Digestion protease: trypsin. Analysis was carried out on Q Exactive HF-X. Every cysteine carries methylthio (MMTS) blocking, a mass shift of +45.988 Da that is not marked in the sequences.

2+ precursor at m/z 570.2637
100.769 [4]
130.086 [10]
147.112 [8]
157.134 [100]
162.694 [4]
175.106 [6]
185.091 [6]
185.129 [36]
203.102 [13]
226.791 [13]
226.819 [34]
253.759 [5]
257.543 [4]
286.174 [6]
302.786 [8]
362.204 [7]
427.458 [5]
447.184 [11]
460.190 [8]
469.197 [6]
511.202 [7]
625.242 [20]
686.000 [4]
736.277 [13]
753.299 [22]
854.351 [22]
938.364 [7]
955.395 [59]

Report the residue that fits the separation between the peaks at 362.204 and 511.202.
The observed gap, 148.998, agrees with the residue mass of cysteine (C) with methylthio (MMTS) blocking, 148.997.

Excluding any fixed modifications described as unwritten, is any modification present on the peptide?
No.

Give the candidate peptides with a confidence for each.
* AITTQNCNTK (99%)

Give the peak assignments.
130.086: y1-NH3, 147.112: y1, 157.134: a2, 175.106: TT-CO internal, 185.091: TT-H2O internal, 185.129: b2, 203.102: TT internal, 286.174: b3, 362.204: y3, 469.197: y8-H2O++, 511.202: y4, 625.242: y5, 736.277: y6-NH3, 753.299: y6, 854.351: y7, 938.364: y8-NH3, 955.395: y8

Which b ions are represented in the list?
b2 and b3.